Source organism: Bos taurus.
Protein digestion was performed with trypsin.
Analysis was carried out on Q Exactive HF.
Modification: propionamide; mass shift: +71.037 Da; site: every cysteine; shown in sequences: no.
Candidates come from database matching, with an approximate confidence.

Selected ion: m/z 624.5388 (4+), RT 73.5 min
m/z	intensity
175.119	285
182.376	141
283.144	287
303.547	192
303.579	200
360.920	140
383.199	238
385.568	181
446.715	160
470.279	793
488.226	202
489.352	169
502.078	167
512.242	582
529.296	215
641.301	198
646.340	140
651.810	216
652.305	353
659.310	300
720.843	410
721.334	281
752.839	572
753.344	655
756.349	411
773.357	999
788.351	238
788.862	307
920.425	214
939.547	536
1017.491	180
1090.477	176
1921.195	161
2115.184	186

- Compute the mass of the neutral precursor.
  Using (m/z − 1.00728) × 4, the mass is 2494.126 Da.

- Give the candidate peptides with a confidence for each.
  RPEEFNFASDVLDHWTQM(+15.99)EK (prob. 98%)

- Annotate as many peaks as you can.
  b3+ 383.199
y7++ 488.226
b4+ 512.242
b5-H2O+ 641.301
y10++ 651.810
y5+ 652.305
b5+ 659.310
y12-CH4SO++ 720.843
y12++ 752.839
y12++ iso1 753.344
b6+ 773.357
y13++ 788.351
b7+ 920.425
y8+ 1090.477

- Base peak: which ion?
  The ion observed at m/z 773.357 is b6+. It represents the first 6 residues (RPEEFN), charge 1+.

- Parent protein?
  Acyl-coenzyme A synthetase ACSM1, mitochondrial (ACSM1, Q9BEA2), residues 45 to 64.

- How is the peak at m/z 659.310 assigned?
  That peak, m/z 659.310, is b5+: the first 5 residues (RPEEF), charge 1+.